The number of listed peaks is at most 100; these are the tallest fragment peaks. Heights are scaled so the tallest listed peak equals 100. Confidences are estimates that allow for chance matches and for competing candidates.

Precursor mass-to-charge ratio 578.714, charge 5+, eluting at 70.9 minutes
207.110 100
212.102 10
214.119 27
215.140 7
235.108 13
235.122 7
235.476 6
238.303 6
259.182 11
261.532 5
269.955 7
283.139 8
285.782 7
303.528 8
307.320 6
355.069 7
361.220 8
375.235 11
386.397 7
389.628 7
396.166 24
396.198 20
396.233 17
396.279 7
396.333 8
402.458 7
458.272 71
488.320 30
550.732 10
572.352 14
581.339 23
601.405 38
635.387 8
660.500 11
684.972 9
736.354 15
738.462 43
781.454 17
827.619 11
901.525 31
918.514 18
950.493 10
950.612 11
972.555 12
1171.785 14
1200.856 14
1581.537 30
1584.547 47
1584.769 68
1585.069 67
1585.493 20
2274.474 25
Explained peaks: 375.24 y3 +VTR, 488.32 y4 +I, 601.41 y5 +L, 738.46 y6 +H, 901.53 y7 +Y, 972.56 y8 +A, 581.34 b5, 781.45 b7 +TV, 918.51 b8 +H, 361.22 y6-NH3^2, 950.49 b17-H2O^2, 283.14 internal-PNA
Candidate: VRPLDTVHQLMDLTSPNAYHLIVTR, high, 90%
Modified residues: none | Matched intensity: 25% | Source protein: Ceramidase (A0A3Q0KUG7) | Organism: Schistosoma mansoni | Neutral mass: 2888.534 Da | Stretches of unproven order: V1-D5, T6-V7, Q9-N17, V23-R25

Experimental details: The sample is from Schistosoma mansoni. Conditions of this sample: material: esophageal fragment; time: adult, 45 days after mouse infection. Enzymatic digestion was performed using trypsin.